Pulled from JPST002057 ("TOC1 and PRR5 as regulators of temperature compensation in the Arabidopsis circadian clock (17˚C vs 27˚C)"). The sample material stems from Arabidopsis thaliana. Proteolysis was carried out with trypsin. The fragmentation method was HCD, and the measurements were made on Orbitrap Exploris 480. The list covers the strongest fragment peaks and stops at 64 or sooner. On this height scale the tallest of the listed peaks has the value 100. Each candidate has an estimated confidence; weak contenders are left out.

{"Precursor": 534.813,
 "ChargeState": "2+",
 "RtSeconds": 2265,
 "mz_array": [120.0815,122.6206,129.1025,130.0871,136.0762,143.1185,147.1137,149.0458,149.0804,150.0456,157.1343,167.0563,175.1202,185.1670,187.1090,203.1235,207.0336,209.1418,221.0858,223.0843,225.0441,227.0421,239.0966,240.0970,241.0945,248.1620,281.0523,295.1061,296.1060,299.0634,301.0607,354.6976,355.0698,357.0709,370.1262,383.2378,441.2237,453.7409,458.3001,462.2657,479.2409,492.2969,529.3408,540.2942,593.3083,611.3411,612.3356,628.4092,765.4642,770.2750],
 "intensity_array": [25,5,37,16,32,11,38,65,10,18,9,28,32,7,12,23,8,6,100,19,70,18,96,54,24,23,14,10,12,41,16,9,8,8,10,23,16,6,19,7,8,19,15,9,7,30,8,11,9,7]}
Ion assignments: 147.1137 = y1 +K; 248.1620 = y2 +T; 458.3001 = y4 +PI; 529.3408 = y5 +A; 628.4092 = y6 +V; 765.4642 = y7 +H; 383.2378 = y7^2; 441.2237 = b4; 540.2942 = b5 +V; 611.3411 = b6 +A; 354.6976 = b7^2 +P; 129.1025 = y1-H2O; 130.0871 = y1-NH3; 120.0815 = imm. F
Interpretation: FGVHVAPITK, very strong, 99%
Mods: none; Elemental formula: C51H81N13O12; Theoretical neutral mass: 1067.6128 Da; Matched intensity: 25%; Cleavages seen: 7 of 9; Residues whose order the peaks leave open: F1-V3